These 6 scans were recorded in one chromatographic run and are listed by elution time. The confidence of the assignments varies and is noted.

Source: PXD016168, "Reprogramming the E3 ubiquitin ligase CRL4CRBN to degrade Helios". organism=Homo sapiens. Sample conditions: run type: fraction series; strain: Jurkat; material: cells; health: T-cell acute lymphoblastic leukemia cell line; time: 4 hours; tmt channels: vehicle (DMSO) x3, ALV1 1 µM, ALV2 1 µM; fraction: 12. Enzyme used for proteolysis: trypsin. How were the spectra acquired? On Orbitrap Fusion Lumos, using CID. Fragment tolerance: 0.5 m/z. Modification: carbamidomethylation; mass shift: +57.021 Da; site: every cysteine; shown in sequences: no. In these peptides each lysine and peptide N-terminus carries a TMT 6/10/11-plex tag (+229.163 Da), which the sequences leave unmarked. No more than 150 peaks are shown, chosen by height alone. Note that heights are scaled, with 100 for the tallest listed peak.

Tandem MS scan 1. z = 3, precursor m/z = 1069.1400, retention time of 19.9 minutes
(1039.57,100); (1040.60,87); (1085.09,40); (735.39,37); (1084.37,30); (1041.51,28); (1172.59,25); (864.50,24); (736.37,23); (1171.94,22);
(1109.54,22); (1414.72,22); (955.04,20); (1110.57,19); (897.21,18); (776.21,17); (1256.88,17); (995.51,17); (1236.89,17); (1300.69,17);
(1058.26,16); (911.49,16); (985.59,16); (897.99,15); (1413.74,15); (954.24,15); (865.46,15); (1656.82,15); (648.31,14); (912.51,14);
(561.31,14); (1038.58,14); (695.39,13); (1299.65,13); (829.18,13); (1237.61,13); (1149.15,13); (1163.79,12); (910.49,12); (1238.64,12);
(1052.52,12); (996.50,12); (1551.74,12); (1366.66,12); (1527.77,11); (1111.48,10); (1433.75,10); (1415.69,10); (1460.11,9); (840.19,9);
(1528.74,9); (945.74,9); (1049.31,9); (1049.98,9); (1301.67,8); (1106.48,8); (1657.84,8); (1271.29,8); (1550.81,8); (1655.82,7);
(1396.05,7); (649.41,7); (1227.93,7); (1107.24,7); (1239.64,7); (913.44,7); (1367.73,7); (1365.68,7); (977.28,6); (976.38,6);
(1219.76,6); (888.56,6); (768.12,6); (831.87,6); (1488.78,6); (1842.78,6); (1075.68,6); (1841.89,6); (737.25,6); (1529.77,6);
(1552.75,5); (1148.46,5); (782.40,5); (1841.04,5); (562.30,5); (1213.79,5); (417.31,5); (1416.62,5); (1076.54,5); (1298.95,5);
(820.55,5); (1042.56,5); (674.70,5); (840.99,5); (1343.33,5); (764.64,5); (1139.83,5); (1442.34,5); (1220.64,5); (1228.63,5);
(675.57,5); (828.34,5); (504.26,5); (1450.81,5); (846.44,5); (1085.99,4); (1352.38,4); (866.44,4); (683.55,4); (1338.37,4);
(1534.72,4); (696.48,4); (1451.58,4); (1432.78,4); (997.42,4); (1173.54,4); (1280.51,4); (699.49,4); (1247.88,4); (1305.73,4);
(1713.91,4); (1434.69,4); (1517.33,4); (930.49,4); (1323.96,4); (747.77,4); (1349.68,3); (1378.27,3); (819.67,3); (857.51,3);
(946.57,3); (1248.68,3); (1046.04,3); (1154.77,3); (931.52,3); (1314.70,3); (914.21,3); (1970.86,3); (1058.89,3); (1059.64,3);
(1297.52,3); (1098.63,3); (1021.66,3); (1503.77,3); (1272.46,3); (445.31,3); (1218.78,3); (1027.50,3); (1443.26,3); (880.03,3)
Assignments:
- 561.31: y6+
- 648.31: y7+
- 735.39: y8+
- 864.50: y9+
- 995.51: y10+
- 1109.54: y11+
- 1237.61: y12+
- 1365.68: y13+
- 683.55: y13++
- 1550.81: y15+
- 776.21: y15++
- 840.19: y16++
- 897.21: y17++
- 1084.37: y20++
- 445.31: b2+
- 695.39: b4+
- 782.40: b5+
- 910.49: b6+
- 1038.58: b7+
- 1413.74: b10+
- 1527.77: b11+
- 1655.82: b12+
- 1841.04: b14+
- 1049.31: b16++
- 1106.48: b17++
- 1171.94: b18++
- 846.44: y9-H2O+
- 562.30: y6+ isotope
- 649.41: y7+ isotope
- 696.48: b4+ isotope
- 736.37: y8+ isotope
- 865.46: y9+ isotope
- 996.50: y10+ isotope
- 1110.57: y11+ isotope
- 1238.64: y12+ isotope
- 1528.74: b11+ isotope
- 1841.89: b14+ isotope
Best hit: QSSYSQQPYN(+0.98)NQGQQQNMESSGSQGGR, 50%; QSSYSQQ(+0.98)PYNNQGQQQNMESSGSQGGR, 20%; QSSYSQQPYNN(+0.98)QGQQQNMESSGSQGGR, 15%; QSSYSQ(+0.98)QPYNNQGQQQNMESSGSQGGR, 10%

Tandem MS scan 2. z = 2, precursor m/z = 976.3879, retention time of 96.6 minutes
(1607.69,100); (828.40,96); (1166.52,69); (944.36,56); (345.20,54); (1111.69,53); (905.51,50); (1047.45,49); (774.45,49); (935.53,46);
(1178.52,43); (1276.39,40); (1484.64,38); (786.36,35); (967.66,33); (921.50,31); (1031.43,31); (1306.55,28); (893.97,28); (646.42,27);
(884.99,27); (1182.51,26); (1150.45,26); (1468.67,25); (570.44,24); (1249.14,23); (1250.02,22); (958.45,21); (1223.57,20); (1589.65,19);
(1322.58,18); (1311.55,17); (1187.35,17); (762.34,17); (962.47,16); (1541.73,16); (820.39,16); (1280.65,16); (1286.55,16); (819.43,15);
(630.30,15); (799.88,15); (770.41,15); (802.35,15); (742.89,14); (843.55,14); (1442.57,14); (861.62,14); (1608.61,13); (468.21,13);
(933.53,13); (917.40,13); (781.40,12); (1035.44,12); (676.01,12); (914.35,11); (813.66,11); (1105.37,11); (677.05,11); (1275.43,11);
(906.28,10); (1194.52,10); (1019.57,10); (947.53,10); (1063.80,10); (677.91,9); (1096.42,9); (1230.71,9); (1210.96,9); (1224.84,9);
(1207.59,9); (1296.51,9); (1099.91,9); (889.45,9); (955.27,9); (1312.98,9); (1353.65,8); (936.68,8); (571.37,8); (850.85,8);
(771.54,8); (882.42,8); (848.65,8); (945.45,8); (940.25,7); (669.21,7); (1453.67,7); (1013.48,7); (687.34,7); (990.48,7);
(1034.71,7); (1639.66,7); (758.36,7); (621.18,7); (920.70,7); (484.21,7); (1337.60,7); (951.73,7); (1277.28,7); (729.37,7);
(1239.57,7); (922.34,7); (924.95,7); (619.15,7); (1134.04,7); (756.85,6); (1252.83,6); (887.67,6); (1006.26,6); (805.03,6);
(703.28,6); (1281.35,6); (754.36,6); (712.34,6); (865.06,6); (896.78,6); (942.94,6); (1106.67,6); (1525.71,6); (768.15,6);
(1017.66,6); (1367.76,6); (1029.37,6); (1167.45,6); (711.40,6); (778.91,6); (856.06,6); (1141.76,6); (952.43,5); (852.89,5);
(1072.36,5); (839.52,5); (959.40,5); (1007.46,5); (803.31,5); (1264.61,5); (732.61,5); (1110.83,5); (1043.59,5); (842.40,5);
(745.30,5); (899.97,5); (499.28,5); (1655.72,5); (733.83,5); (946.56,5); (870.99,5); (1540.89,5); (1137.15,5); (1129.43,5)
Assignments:
- 468.21: y5+
- 729.37: y8+
- 786.36: y9+
- 917.40: y10+
- 1031.43: y12+
- 1194.52: y13+
- 1322.58: y15+
- 1453.67: y16+
- 1607.69: y18+
- 345.20: b1+
- 499.28: b3+
- 630.30: b4+
- 687.34: b5+
- 758.36: b6+
- 921.50: b7+
- 1035.44: b9+
- 1166.52: b10+
- 1223.57: b11+
- 1280.65: b12+
- 1337.60: b13+
- 1484.64: b14+
- 1541.73: b15+
- 1655.72: b17+
- 711.40: y8-H2O+
- 967.66: precursor-H2O++
- 922.34: b7+ isotope
- 1167.45: b10+ isotope
- 1608.61: y18+ isotope
Best hit: DPGMGAM(+31.99)GGMGGGM(+15.99)GGGMF, 85%
Mods: dioxidation on M7 and oxidation on M14
Intensity explained: 27%

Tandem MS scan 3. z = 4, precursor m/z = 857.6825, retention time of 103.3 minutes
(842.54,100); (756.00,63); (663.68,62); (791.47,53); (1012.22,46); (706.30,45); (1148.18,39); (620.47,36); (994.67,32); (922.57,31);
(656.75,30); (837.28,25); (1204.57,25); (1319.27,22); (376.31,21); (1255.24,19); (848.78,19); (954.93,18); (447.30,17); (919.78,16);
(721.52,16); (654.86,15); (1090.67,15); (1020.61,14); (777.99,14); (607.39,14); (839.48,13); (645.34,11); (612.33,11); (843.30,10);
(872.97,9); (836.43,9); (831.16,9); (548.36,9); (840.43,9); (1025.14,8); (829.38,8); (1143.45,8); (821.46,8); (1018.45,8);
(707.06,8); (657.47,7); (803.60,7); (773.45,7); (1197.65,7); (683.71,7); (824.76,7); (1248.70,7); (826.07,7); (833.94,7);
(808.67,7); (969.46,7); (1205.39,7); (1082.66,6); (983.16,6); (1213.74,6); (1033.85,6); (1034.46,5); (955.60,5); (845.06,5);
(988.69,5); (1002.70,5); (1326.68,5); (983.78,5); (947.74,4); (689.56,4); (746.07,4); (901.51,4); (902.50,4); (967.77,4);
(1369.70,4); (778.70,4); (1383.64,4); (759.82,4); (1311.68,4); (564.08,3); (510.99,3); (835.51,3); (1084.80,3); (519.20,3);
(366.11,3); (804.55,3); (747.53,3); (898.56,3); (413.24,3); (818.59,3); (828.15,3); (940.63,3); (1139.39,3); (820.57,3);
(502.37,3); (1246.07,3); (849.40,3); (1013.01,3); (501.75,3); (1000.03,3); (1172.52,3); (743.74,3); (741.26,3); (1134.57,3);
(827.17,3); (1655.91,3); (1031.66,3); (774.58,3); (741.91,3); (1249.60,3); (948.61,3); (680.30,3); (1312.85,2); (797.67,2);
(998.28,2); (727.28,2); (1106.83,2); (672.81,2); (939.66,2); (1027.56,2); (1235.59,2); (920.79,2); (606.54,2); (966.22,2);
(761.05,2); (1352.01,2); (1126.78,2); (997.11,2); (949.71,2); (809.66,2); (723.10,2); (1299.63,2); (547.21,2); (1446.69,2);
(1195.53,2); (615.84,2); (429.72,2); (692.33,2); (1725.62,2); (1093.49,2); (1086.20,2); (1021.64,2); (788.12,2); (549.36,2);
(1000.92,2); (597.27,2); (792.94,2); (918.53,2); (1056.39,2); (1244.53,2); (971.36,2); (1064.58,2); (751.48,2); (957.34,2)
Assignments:
- 376.31: y1+
- 447.30: y2+
- 548.36: y3+
- 791.47: y5+
- 1020.61: y7+
- 1248.70: y9+
- 872.97: y14++
- 620.47: b10++
- 1326.68: b11+
- 663.68: b11++
- 777.99: b13++
- 842.54: b14++
- 954.93: b16++
- 1090.67: b19++
- 1148.18: b20++
- 1204.57: b21++
- 1255.24: b22++
- 1319.27: b23++
- 645.34: y4-H2O+
- 773.45: y5-H2O+
- 901.51: y6-H2O+
- 922.57: b7-H2O+
- 1025.14: b18-H2O++
- 549.36: y3+ isotope
- 774.58: y5-H2O+ isotope
- 1021.64: y7+ isotope
- 1249.60: y9+ isotope
Best hit: TSNHVGN(+0.98)GEISPMEPQGTLDITQQDTAK, 90%; TSN(+0.98)HVGNGEISPMEPQGTLDITQQDTAK, 5%
Mods: deamidation on N7
Intensity explained: 42%

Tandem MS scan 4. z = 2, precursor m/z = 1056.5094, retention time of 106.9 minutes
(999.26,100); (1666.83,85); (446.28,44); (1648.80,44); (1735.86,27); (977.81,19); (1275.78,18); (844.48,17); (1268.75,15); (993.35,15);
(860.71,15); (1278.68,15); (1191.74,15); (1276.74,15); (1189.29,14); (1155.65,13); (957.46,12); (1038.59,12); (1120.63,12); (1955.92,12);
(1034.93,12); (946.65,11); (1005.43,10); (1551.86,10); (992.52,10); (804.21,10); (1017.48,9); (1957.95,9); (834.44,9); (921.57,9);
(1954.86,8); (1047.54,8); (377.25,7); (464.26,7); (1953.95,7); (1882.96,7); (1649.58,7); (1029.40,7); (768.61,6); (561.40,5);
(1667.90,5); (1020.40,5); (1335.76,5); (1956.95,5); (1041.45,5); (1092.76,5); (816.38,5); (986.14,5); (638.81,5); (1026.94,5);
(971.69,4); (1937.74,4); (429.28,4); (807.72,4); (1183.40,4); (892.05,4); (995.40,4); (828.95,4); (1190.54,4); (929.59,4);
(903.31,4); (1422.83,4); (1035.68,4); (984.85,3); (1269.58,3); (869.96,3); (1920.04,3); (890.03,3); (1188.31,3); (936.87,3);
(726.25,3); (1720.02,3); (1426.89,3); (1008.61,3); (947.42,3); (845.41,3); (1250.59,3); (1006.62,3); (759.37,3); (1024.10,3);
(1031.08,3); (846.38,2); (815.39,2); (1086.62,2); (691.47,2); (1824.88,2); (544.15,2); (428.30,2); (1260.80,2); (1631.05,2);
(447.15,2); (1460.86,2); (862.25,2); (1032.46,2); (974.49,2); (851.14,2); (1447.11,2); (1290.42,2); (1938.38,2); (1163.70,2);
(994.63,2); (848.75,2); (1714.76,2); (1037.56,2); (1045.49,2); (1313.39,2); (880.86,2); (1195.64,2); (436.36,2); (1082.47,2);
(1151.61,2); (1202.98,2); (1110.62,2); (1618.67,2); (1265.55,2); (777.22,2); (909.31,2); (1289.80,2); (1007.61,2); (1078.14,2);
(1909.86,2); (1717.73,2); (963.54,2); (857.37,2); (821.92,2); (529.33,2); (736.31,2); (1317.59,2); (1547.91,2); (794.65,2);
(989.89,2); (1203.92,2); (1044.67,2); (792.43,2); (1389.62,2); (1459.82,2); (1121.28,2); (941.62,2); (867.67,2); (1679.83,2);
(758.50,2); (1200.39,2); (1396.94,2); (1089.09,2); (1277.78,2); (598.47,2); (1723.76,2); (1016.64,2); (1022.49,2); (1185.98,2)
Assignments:
- 446.28: y4+
- 834.44: y8+
- 921.57: y9+
- 992.52: y10+
- 1155.65: y11+
- 1268.75: y12+
- 1648.80: y16+
- 1735.86: y17+
- 377.25: b1+
- 464.26: b2+
- 844.48: b6+
- 957.46: b7+
- 1120.63: b8+
- 1191.74: b9+
- 1278.68: b10+
- 1335.76: b11+
- 1422.83: b12+
- 1666.83: b14+
- 1824.88: b16+
- 428.30: y4-H2O+
- 429.28: y4-NH3+
- 759.37: y7-H2O+
- 974.49: y10-H2O+
- 1920.04: b17-H2O+
- 436.36: a2+
- 929.59: a7+
- 1163.70: a9+
- 1551.86: y15+ or b13+
- 1047.54: precursor-H2O++
- 447.15: y4+ isotope
- 845.41: b6+ isotope
- 1269.58: y12+ isotope
- 1667.90: b14+ isotope
Best hit: FSPD(-18.01)GELYASGSEDGTLR, 60%; FSPDGE(-18.01)LYASGSEDGTLR, 25%

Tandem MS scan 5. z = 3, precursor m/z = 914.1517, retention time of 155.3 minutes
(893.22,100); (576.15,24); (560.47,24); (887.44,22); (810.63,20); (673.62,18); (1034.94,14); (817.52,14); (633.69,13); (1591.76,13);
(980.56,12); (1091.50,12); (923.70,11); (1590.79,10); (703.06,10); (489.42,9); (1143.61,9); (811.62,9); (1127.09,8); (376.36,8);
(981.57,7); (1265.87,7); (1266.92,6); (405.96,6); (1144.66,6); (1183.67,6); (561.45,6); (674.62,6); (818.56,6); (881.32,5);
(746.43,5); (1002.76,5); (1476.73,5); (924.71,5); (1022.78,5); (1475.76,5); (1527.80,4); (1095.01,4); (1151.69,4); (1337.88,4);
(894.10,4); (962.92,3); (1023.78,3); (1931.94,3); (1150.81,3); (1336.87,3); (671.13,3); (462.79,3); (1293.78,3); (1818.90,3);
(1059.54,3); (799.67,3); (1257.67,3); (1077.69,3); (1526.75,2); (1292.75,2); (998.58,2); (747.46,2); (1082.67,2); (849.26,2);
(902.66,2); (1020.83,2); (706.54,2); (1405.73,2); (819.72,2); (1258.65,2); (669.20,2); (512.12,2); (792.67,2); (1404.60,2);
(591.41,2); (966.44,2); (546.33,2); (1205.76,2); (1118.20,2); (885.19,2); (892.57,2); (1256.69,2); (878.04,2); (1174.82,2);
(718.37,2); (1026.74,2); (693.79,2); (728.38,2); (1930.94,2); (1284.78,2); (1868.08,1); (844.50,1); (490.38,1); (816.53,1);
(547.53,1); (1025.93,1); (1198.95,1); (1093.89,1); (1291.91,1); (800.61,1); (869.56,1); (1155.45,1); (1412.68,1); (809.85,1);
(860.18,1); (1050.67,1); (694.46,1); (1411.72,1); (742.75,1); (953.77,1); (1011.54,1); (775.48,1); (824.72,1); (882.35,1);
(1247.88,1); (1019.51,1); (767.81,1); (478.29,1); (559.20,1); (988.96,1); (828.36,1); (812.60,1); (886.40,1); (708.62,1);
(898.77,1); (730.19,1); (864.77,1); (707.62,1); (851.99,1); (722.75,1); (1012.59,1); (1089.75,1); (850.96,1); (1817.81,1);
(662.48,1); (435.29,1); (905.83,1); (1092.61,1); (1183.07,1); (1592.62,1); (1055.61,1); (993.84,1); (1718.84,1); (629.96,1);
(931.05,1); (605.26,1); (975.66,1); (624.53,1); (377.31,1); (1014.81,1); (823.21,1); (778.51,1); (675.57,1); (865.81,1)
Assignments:
- 376.36: y1+
- 489.42: y2+
- 560.47: y3+
- 673.62: y4+
- 810.63: y5+
- 405.96: y5++
- 923.70: y6+
- 1022.78: y7+
- 1150.81: y9+
- 576.15: y9++
- 1265.87: y10+
- 633.69: y10++
- 1336.87: y11+
- 881.32: y14++
- 746.43: b5+
- 817.52: b6+
- 980.56: b7+
- 1143.61: b8+
- 1257.67: b9+
- 703.06: b10++
- 1475.76: b11+
- 1590.79: b12+
- 1034.94: b17++
- 1091.50: b18++
- 377.31: y1+ isotope
- 490.38: y2+ isotope
- 561.45: y3+ isotope
- 674.62: y4+ isotope
- 747.46: b5+ isotope
- 811.62: y5+ isotope
- 818.56: b6+ isotope
- 924.71: y6+ isotope
- 981.57: b7+ isotope
- 1023.78: y7+ isotope
- 1144.66: b8+ isotope
- 1258.65: b9+ isotope
- 1266.92: y10+ isotope
- 1476.73: b11+ isotope
Best hit: DSNSLAYYNM(+15.99)AN(+0.98)GAVIHLALK, 95%
Mods: oxidation on M10 and deamidation on N12
Intensity explained: 49%

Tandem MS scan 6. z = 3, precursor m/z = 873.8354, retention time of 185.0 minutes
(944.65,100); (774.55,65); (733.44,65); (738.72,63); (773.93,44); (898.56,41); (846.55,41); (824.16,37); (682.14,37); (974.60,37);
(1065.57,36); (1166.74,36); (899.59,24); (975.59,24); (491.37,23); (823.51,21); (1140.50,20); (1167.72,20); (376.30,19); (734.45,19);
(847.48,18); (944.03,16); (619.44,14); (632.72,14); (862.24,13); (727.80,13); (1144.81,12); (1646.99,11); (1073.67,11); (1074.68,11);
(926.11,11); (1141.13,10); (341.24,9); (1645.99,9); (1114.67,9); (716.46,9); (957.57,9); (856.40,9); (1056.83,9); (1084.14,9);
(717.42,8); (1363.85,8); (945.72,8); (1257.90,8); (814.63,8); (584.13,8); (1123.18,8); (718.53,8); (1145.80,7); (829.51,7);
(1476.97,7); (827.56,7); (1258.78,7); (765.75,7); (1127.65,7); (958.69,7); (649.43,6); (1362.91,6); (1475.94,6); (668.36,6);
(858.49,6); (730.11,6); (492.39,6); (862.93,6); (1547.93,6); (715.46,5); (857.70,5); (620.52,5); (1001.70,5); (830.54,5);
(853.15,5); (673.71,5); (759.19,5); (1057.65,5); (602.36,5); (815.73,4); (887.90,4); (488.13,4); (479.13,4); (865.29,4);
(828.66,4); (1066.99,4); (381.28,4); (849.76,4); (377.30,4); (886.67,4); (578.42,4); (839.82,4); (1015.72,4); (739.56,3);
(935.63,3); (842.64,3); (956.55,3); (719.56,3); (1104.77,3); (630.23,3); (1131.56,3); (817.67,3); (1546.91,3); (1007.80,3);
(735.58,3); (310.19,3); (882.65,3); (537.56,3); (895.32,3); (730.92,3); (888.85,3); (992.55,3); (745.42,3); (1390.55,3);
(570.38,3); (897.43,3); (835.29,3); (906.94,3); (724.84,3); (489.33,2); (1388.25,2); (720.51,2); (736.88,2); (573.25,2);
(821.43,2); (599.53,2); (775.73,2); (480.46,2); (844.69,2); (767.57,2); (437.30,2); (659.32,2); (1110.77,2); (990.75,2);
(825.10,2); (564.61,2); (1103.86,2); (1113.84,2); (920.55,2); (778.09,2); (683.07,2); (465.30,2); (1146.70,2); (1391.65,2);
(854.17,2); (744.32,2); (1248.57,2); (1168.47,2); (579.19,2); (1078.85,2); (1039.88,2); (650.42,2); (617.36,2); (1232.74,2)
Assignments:
- 376.30: y1+
- 491.37: y2+
- 619.44: y3+
- 733.44: y4+
- 846.55: y5+
- 974.60: y6+
- 1073.67: y7+
- 1144.81: y8+
- 1257.90: y9+
- 727.80: y11++
- 1110.77: y19++
- 570.38: b4+
- 827.56: b6+
- 898.56: b7+
- 1166.74: b10+
- 632.72: b11++
- 1362.91: b12+
- 682.14: b12++
- 1475.94: b13+
- 738.72: b13++
- 1546.91: b14+
- 773.93: b14++
- 1645.99: b15+
- 823.51: b15++
- 944.03: b17++
- 1065.57: b19++
- 602.36: y3-NH3+
- 715.46: y4-H2O+
- 716.46: y4-NH3+
- 829.51: y5-NH3+
- 956.55: y6-H2O+
- 957.57: y6-NH3+
- 1127.65: y8-NH3+
- 377.30: y1+ isotope
- 492.39: y2+ isotope
- 620.52: y3+ isotope
- 734.45: y4+ isotope
- 828.66: b6+ isotope
- 830.54: y5-NH3+ isotope
- 847.48: y5+ isotope
- 899.59: b7+ isotope
- 958.69: y6-NH3+ isotope
- 975.59: y6+ isotope
- 1145.80: y8+ isotope
- 1167.72: b10+ isotope
- 1258.78: y9+ isotope
- 1646.99: b15+ isotope
Best hit: LGGLT(+27.99)QAPGNPVLAVQINQDK, 80%